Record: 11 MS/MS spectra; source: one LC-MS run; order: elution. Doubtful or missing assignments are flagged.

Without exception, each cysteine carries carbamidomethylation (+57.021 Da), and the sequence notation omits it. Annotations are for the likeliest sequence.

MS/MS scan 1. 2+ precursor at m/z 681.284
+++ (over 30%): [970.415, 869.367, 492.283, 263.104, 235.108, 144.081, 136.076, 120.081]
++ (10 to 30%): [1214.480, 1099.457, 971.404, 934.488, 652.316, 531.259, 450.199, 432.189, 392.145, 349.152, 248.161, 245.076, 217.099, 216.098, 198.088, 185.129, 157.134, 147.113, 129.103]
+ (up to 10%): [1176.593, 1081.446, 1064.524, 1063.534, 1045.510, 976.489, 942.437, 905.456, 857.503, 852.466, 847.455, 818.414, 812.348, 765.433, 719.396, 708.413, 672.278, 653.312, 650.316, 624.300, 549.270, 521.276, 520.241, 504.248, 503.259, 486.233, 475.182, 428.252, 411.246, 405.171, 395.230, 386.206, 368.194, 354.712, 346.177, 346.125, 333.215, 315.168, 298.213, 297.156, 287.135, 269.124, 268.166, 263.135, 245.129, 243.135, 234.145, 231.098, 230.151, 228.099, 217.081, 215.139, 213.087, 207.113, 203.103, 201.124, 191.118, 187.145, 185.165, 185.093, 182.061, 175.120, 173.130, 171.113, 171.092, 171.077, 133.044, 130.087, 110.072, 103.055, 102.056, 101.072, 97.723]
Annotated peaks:
147.113 → y1 +K
248.161 → y2 +T
395.230 → y3 +F
492.283 → y4 +P
652.316 → y5 +C
812.348 → y6 +C
869.367 → y7 +G
970.415 → y8 +T
1099.457 → y9 +E
1214.480 → y10 +D
263.104 → b2 +FD
392.145 → b3 +E
129.103 → y1-18
130.087 → y1-17
230.151 → y2-18
1081.446 → y9-18
475.182 → b4-18
235.108 → a2
672.278 → p-18(2+)
203.103 → internal-ET-28
213.087 → internal-ET-18
217.081 → internal-DE-28
231.098 → internal-ET
245.076 → internal-DE
245.129 → internal-PF
346.125 → internal-DET
346.177 → internal-PFT
102.056 → imm E
120.081 → imm F
133.044 → imm C(cam)
Ranked matches:
* FDETGCCPFTK (0.99)
Chemical formula: C58H84N14O20S2
Calculated monoisotopic mass: 1360.5428 Da
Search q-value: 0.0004
From protein: Uncharacterized protein (NEMVEDRAFT_v1g243369, A7S7F4)
Species: Nematostella vectensis

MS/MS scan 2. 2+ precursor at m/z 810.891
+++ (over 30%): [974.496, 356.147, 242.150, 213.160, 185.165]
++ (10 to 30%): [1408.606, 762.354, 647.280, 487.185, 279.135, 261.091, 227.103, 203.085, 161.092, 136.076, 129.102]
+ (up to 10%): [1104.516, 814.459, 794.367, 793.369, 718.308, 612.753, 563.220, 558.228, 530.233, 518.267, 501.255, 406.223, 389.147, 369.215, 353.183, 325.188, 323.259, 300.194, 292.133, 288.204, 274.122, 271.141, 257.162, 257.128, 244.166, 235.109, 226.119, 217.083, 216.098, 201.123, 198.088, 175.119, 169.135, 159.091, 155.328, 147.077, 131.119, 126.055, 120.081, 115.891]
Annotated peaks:
161.092 → y2 +AA
292.133 → y3 +M
647.280 → y6 +PEE
718.308 → y7 +A
1408.606 → y13
213.160 → b2 +VI
300.194 → b3 +S
518.267 → b5 +SM
974.496 → b9
274.122 → y3-18
369.215 → b4-18
185.165 → a2
201.123 → internal-IS
203.085 → internal-MA
227.103 → internal-PE
257.162 → internal-QK
261.091 → internal-ME
356.147 → internal-PEE
389.147 → internal-MEQ
487.185 → internal-PEEM
558.228 → internal-PEEMA
Ranked matches:
* VISSMEQKAPEEMAA (0.99)
Chemical formula: C67H113N17O25S2
Calculated monoisotopic mass: 1619.7535 Da
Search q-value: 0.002
From protein: 14-3-3 domain-containing protein (NEMVEDRAFT_v1g165473, A7S252)
Species: Nematostella vectensis

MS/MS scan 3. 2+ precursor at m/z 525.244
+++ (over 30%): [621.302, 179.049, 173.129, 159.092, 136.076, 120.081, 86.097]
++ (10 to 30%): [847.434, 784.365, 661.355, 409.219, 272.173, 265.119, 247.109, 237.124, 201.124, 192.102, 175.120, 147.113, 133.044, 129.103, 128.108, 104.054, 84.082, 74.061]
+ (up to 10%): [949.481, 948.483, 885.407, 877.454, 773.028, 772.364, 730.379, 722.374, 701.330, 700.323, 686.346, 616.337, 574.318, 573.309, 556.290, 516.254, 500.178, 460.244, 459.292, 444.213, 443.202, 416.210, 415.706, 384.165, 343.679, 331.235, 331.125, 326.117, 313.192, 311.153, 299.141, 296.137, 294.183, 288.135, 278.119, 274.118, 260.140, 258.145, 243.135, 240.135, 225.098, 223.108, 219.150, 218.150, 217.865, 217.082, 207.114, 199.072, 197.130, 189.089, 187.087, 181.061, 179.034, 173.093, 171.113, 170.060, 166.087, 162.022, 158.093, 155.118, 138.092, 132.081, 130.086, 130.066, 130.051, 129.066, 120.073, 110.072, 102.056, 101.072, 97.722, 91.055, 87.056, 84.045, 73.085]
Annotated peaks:
179.049 → y1 +C
278.119 → y2 +V
225.098 → b2 +SH
296.137 → b3 +A
443.202 → b4 +F
556.290 → b5 +I
772.364 → b7 +TD
74.061 → imm T
86.097 → imm L/I
110.072 → imm H
120.081 → imm F
133.044 → imm C(cam)
Ranked matches:
* SHAFITDVC (0.60)

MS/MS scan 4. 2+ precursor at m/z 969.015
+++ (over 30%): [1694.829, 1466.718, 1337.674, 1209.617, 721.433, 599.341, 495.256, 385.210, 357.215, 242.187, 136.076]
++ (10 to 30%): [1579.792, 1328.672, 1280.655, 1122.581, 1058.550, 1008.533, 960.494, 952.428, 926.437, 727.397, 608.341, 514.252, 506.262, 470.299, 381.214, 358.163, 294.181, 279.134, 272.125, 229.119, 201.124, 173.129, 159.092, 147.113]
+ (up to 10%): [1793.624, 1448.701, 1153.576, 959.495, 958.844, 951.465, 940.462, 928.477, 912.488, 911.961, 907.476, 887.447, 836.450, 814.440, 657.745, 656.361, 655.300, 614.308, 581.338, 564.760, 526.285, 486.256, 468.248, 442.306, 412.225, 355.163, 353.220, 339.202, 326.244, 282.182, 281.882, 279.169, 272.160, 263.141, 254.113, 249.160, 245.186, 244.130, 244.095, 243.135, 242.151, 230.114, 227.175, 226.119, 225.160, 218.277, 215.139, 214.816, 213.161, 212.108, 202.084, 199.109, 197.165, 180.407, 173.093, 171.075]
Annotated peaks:
147.113 → y1 +K
294.181 → y2 +F
381.214 → y3 +S
495.256 → y4 +N
608.341 → y5 +L
721.433 → y6 +L
836.450 → y7 +D
1008.533 → y9 +TA
1122.581 → y10 +N
1209.617 → y11 +S
1280.655 → y12 +A
1337.674 → y13 +G
1466.718 → y14 +E
1579.792 → y15 +L
1694.829 → y16 +D
911.961 → y17(2+) +K
242.187 → b2 +LK
357.215 → b3 +D
470.299 → b4 +L
599.341 → b5 +E
656.361 → b6 +G
727.397 → b7 +A
814.440 → b8 +S
928.477 → b9 +N
1328.672 → b13
1448.701 → y14-18
225.160 → b2-17
339.202 → b3-18
581.338 → b5-18
506.262 → b10-18(2+)
442.306 → a4
959.495 → p-18(2+)
173.093 → internal-TA
201.124 → internal-DL-28
202.084 → internal-SN
215.139 → internal-LE-28
227.175 → internal-LL
229.119 → internal-DL
243.135 → internal-LE
244.130 → internal-KD
358.163 → internal-DLE
486.256 → internal-KDLE
Ranked matches:
* LKDLEGASNTADLLNSFK with an M+1 precursor (0.99)
Chemical formula: C84H138N22O30
Calculated monoisotopic mass: 1934.9949 Da
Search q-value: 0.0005
From protein: Catenin alpha (NEMVEDRAFT_v1g82641, A7RIF5)
Species: Nematostella vectensis

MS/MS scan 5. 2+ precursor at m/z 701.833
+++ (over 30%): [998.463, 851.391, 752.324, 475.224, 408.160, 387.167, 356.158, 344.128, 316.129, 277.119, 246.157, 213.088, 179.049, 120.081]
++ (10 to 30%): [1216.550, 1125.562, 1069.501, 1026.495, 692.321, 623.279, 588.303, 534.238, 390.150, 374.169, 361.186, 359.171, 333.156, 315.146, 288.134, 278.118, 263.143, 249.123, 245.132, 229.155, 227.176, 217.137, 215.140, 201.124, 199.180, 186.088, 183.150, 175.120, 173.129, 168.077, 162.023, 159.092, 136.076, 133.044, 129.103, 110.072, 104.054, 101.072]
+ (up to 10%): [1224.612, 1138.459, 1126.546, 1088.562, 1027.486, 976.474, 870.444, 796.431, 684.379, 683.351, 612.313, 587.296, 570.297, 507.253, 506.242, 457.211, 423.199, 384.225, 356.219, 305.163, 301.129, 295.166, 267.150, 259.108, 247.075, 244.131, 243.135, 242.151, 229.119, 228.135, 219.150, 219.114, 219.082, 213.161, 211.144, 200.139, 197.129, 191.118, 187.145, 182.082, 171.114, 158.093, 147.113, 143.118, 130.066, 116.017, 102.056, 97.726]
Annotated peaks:
175.120 → y1 +R
246.157 → y2 +A
361.186 → y3 +D
623.279 → y5 +FD
752.324 → y6 +E
851.391 → y7 +V
998.463 → y8 +F
1069.501 → y9 +A
186.088 → b2 +QG
333.156 → b3 +F
168.077 → b2-18
315.146 → b3-18
316.129 → b3-17
387.167 → b4-17
534.238 → b5-17
101.072 → a1
158.093 → a2
305.163 → a3
692.321 → p-18(2+)
102.056 → imm E
120.081 → imm F
Ranked matches:
* QGFAFVEFDDAR with an M+1 precursor (0.99)
Chemical formula: C64H88N16O20
Calculated monoisotopic mass: 1400.6361 Da
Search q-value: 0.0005
From protein: RRM domain-containing protein (NEMVEDRAFT_v1g85456, A7RL13)
Species: Nematostella vectensis

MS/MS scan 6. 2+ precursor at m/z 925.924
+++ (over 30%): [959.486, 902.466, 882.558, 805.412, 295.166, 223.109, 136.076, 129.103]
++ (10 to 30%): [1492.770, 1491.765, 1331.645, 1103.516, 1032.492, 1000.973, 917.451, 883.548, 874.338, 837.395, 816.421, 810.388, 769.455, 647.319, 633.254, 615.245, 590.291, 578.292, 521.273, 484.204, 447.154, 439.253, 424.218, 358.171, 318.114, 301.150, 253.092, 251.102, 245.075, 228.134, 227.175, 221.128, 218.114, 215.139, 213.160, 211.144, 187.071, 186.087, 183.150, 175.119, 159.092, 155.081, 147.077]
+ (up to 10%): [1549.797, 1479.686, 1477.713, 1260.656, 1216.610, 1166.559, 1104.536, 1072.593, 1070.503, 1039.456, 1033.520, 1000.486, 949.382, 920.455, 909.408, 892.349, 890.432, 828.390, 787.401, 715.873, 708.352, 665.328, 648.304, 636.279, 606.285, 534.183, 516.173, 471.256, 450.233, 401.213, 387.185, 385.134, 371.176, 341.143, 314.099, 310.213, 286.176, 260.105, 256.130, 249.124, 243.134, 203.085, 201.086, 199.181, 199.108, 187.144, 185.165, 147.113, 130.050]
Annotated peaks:
295.166 → y2 +YL
708.352 → y7
805.412 → y8 +P
902.466 → y9 +P
959.486 → y10 +G
203.085 → b2 +MA
318.114 → b3 +D
447.154 → b4 +E
534.183 → b5 +S
633.254 → b6 +V
892.349 → b8 +CV
949.382 → b9 +G
787.401 → y8-18
516.173 → b5-18
615.245 → b6-18
874.338 → b8-18
256.130 → internal-PTG
424.218 → internal-PPTGA
450.233 → internal-PPPTG
521.273 → internal-PPPTGA
136.076 → imm Y
Ranked matches:
* MADESVCVGPPPTGASYL (0.99)
Chemical formula: C79H123N19O28S2
Calculated monoisotopic mass: 1849.8226 Da
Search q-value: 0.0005
From protein: Propionyl-CoA carboxylase alpha chain, mitochondrial (NEMVEDRAFT_v1g171935, A7SLP5)
Species: Nematostella vectensis

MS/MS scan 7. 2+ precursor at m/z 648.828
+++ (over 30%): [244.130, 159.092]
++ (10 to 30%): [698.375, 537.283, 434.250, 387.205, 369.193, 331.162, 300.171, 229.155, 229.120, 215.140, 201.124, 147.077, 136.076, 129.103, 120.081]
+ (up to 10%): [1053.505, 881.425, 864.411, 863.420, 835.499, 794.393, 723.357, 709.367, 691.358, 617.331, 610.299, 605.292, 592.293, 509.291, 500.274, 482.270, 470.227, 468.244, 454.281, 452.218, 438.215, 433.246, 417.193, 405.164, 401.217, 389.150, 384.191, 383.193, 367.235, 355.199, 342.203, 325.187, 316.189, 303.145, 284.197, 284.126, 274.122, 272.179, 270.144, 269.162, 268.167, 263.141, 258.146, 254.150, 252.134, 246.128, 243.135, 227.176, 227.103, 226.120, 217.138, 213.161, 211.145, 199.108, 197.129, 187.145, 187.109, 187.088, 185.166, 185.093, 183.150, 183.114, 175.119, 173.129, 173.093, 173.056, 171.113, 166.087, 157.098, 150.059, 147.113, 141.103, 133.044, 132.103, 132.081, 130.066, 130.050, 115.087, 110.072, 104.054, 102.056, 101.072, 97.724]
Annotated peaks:
147.077 → y1 +Q
244.130 → y2 +P
331.162 → y3 +S
173.093 → b2 +AT
270.144 → b3 +P
610.299 → b6 +PGW
709.367 → b7 +V
1053.505 → b10 +WAS
130.050 → y1-17
226.120 → y2-18
227.103 → y2-17
384.191 → y4-18
252.134 → b3-18
592.293 → b6-18
691.358 → b7-18
438.215 → internal-PPGW
537.283 → internal-PPGWV
101.072 → imm Q
159.092 → imm W
Ranked matches:
* ATPPGWVWASPQ (0.99)
Chemical formula: C62H85N15O16
Calculated monoisotopic mass: 1295.6299 Da
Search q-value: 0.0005

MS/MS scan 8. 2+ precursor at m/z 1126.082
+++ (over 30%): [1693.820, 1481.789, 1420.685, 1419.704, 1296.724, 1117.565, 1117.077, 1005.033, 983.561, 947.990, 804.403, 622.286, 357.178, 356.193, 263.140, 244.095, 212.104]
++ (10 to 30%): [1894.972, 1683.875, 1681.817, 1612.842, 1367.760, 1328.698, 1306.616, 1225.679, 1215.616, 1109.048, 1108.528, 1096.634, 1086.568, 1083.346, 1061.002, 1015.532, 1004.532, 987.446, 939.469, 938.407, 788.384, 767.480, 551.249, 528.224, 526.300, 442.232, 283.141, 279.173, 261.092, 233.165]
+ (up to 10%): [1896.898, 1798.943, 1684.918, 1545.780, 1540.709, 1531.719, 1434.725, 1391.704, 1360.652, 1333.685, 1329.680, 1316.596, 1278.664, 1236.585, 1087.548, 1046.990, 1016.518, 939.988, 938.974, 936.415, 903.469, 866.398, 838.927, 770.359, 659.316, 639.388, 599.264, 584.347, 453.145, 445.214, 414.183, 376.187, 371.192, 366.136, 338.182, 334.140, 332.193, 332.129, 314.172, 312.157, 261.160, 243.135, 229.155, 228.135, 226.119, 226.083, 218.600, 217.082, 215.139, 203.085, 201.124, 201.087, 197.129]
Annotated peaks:
356.193 → y3 +HSL
526.300 → y5 +GL
639.388 → y6 +L
767.480 → y7 +K
983.561 → y9 +TD
1096.634 → y10 +I
1225.679 → y11 +E
1296.724 → y12 +A
1367.760 → y13 +A
1481.789 → y14 +N
1612.842 → y15 +M
1683.875 → y16 +A
1894.972 → y18 +PN
947.990 → y18(2+)
1004.532 → y19(2+) +L
244.095 → b2 +QD
357.178 → b3 +L
770.359 → b7
201.124 → y2-18
338.182 → y3-18
938.974 → y18-18(2+)
226.083 → b2-18
551.249 → b5-17
622.286 → b6-17
866.398 → b8-18
938.407 → b9-17
939.469 → b18-18(2+)
1117.077 → p-18(2+)
1117.565 → p-17(2+)
197.129 → internal-IT-18
201.087 → internal-AE
203.085 → internal-AM
212.104 → internal-PN
215.139 → internal-IT
217.082 → internal-TD
243.135 → internal-EI
283.141 → internal-PNA
314.172 → internal-AEI
414.183 → internal-PNAM
528.224 → internal-PNAMN
599.264 → internal-PNAMNA
1005.033 → y19(2+) isotope
Ranked matches:
* QDLPNAMNAAEITDKLGLHSL (0.99)
Chemical formula: C96H159N27O33S
Calculated monoisotopic mass: 2250.1314 Da
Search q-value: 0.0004
From protein: ADP-ribosylation factor (NEMVEDRAFT_v1g242285, A7S214)
Species: Nematostella vectensis

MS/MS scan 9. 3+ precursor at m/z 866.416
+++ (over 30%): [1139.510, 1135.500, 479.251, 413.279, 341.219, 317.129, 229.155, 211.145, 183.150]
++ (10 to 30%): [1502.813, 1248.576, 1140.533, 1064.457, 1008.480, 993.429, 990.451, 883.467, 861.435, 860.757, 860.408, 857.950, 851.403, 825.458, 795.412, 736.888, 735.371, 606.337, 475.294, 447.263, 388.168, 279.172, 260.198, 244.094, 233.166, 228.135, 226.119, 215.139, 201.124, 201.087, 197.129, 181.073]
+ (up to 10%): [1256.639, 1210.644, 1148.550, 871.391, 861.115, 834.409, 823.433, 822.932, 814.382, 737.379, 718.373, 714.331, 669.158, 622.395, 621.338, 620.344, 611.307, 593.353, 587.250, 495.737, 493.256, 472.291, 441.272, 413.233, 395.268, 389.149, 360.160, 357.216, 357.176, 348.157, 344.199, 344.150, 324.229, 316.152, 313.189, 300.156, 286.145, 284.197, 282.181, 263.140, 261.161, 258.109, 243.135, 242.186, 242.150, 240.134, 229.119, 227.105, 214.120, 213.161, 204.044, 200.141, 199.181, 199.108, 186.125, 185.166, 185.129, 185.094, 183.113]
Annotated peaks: no ion series assigned
Ranked matches: unknown

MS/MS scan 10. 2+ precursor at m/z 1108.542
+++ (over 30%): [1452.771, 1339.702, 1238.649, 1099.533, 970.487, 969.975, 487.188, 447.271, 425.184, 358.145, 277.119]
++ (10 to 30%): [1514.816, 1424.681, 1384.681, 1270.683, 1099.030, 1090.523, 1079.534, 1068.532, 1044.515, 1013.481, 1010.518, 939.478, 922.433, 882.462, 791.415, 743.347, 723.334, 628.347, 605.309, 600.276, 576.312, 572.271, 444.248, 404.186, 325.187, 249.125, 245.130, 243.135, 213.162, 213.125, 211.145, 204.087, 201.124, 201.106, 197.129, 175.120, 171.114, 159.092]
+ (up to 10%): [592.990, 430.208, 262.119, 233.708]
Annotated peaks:
447.271 → y4
576.312 → y5 +E
939.478 → y8 +SYL
1068.532 → y9 +E
1238.649 → y11 +GI
1339.702 → y12 +T
1452.771 → y13 +L
791.415 → y14(2+) +E
969.975 → y17(2+) +PME
277.119 → b2 +EF
249.125 → a2
1099.030 → p-18(2+)
1099.533 → p-17(2+)
171.114 → internal-GI
243.135 → internal-EL
245.130 → internal-FP
358.145 → internal-PME
430.208 → internal-ESGR
487.188 → internal-PMEE
600.276 → internal-PMEEL
Ranked matches:
* EFPMEELTGIESYLESGRK with an M+1 precursor (0.99)
Chemical formula: C97H151N23O34S
Calculated monoisotopic mass: 2214.0515 Da
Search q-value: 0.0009
From protein: CLIC N-terminal domain-containing protein (NEMVEDRAFT_v1g242968, A7S5C0)
Species: Nematostella vectensis

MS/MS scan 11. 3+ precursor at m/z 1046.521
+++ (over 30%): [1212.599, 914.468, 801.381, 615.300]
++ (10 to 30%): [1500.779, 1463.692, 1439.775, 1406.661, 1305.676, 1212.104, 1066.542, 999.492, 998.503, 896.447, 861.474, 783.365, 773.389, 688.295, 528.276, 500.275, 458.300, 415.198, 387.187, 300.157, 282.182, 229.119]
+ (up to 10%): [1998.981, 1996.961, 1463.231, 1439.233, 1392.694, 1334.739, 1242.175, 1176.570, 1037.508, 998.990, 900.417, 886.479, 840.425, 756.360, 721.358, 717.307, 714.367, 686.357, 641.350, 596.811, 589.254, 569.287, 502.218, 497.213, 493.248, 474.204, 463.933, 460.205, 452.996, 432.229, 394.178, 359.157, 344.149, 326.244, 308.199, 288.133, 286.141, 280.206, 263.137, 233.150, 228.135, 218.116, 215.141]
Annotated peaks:
394.178 → y3 +SCK
493.248 → y4 +V
721.358 → y6 +DI
999.492 → y17(2+)
1212.599 → y21(2+)
1406.661 → y25(2+)
326.244 → b3 +IVI
714.367 → b7
Ranked matches:
* IVIDGTDPETVPFHDPNLEN[Deamidated]LVDIVSCK (0.20)
* IVIDGTDPETVPFHDPN[Deamidated]LENLVDIVSCK (0.15)
Positional isomers that this scan does not fully resolve.

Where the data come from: The sample comes from Nematostella vectensis. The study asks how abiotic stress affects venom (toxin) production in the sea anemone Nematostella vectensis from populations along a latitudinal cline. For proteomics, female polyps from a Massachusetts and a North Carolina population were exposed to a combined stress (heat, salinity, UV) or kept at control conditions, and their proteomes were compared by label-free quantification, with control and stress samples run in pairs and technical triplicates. Sample details: material: whole polyps (3 females pooled); strain: North Carolina population; treatment: control (20 °C, normal conditions). Digested with trypsin. The instrument in this experiment was Q Exactive; ions were fragmented by HCD.